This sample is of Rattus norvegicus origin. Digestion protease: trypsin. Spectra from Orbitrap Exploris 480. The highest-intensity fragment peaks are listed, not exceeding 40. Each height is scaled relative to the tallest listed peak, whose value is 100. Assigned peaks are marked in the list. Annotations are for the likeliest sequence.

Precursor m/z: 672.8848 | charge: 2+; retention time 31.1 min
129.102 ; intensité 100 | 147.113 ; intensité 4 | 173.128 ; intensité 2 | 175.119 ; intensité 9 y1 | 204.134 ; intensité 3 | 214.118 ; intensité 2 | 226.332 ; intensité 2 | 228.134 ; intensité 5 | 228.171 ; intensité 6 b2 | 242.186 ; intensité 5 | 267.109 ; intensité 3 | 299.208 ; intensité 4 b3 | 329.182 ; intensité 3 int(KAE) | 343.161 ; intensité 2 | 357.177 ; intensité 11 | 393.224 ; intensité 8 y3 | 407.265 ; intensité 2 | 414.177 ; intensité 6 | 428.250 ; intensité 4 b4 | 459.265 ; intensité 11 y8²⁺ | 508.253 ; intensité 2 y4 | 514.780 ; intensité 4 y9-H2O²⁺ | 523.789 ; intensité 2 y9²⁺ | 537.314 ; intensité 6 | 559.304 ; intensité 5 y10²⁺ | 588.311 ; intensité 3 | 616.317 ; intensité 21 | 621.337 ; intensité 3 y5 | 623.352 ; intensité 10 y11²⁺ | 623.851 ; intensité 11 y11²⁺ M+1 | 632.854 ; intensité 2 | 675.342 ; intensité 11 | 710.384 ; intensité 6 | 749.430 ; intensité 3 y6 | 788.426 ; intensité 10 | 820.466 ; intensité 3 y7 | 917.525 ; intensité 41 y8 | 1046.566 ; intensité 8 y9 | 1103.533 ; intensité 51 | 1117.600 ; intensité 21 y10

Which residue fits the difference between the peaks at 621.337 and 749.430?
Observed difference: 128.093. Matching residue: lysine (K). Residue mass: 128.095.

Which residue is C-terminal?
Arginine [R].

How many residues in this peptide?
Residues: 12.

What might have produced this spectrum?
VKAEPAKIDAFR, 99%
Apparently also in the isolation window: IKGEELSEANVR/2 at m/z 672.86, with 242.186 [b2] | 588.311 [y5] | 675.342 [y6] | 788.426 [y7] | 1103.533 [y10]